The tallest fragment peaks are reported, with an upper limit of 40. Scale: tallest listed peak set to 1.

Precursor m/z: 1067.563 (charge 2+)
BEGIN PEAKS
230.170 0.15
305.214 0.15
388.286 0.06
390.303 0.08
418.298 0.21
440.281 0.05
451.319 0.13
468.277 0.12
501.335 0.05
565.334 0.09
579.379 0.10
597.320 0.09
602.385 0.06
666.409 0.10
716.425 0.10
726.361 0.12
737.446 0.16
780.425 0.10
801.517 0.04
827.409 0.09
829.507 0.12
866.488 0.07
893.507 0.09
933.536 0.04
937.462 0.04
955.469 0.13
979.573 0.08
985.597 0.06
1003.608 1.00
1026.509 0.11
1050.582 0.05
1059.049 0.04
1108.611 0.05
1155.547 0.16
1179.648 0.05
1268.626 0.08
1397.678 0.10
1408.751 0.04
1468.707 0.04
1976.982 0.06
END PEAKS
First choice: [TMTpro]-YEETQAELEASQK[TMTpro] - very strong
Modifications: a TMTpro tag on the N-terminus and a TMTpro tag on K13; Monoisotopic mass: 2133.1087 Da; Explained intensity: 47%; Bond coverage: 12 of 12; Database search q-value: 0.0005; Protein match: Myosin-4 (Myh4, Q5SX39); Residues: 1464-1476; Species: Mus musculus; Order not fixed by the main ion series: none
Peaks accounted for: y1 (451.319), y2 (579.379), y3 (666.409), y4 (737.446), y5 (866.488), y6 (979.573), y7 (1108.611), y8 (1179.648), y10 (1408.751), b1 (468.277), b2 (597.320), b3 (726.361), b4 (827.409), b5 (955.469), b6 (1026.509), b7 (1155.547), b8 (1268.626), b9 (1397.678), b10 (1468.707), b5-H2O (937.462), a1 (440.281), p-NH3^2 (1059.049), intact tag (305.214)

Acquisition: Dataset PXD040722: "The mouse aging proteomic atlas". The sample was prepared from Mus musculus. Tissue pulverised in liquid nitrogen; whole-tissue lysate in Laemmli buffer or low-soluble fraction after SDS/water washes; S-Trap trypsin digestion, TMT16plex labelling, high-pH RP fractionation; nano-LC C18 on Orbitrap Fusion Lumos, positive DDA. The sample: strain: C57BL/6J; genotype: wild type; mixed in run: ages 6, 15, 24 and 30 months. The proteins were cleaved with trypsin. MS/MS acquired on Orbitrap Fusion Lumos.